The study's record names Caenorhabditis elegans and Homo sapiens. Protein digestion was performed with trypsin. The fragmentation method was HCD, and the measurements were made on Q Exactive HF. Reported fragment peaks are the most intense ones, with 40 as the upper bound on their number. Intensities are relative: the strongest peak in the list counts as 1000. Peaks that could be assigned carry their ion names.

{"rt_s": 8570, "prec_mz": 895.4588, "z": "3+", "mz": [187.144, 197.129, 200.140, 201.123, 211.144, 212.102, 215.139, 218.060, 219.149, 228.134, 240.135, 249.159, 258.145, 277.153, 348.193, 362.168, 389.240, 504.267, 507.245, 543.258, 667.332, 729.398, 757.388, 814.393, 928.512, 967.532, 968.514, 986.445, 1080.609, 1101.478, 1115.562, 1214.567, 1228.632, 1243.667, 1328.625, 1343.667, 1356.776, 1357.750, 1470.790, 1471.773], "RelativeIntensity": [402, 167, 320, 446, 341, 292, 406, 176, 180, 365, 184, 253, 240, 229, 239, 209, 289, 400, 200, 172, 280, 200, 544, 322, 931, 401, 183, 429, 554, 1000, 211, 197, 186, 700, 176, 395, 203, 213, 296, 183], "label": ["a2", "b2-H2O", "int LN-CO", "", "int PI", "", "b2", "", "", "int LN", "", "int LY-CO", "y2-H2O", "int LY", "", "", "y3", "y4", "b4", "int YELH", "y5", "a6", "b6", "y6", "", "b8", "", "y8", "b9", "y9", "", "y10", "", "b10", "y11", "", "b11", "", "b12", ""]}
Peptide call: ITYELHPILYLNLN[Deamidated]GDFYDLEK [99%]
Modified residues: deamidation on N14 | Formula: C127H186N26O38 | Calculated monoisotopic mass: 2683.3421 Da | Explained intensity: 69% | Cleavages seen: 14 of 21 | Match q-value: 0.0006 | Protein's organism: Caenorhabditis elegans | Measured neutral mass: 2683.355 Da | Order taken from the database: I1-T2, Y3-E4, L5-H6, P7-I8, G15-D16, L20-K22